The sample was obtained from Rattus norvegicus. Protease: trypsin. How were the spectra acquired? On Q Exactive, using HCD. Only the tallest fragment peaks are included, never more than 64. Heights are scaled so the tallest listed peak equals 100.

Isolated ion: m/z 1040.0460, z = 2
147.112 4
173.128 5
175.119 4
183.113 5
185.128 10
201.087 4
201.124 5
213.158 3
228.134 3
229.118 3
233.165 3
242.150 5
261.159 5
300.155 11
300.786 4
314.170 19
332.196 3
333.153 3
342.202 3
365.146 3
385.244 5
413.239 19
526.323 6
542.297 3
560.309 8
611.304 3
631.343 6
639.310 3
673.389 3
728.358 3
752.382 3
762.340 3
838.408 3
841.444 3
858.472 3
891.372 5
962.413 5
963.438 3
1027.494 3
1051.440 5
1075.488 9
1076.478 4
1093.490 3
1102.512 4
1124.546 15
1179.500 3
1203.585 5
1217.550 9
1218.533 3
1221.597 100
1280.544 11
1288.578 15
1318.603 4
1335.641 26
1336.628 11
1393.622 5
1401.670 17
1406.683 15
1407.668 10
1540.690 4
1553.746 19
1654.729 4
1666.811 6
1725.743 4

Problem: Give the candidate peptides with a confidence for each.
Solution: IAEVLFANPPSSTYEEALK
Confidence: probable, 90%
Next best: none found

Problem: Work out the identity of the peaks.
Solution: 1221.597: y11, 1335.641: y12, 314.170: b3, 1553.746: y14, 413.239: b4, 1406.683: y13, 1124.546: y10, 300.155: internal AEV, 185.128: b2, 526.323: b5, 1203.585: y11-H2O, 385.244: a4, 201.124: internal EV-CO, 261.159: internal LF, 201.087: internal AE, 147.112: y1, 342.202: internal EVL, 333.153: internal FAN, 229.118: internal EV, 841.444: b8-NH3, 611.304: y11++, 752.382: y6, 673.389: b6, 858.472: b8, 332.196: internal LFA, 213.158: internal VL, 1027.494: y9, 233.165: internal LF-CO
Likely co-fragmented peptide: GALLANFLTQGQVC[+57.0215]C[+57.0215]NGTR (2+, m/z 1040.51): 175.119: y1, 242.150: b3, 1051.440: y9, 1179.500: y10, 1280.544: y11, 1393.622: y12, 1540.690: y13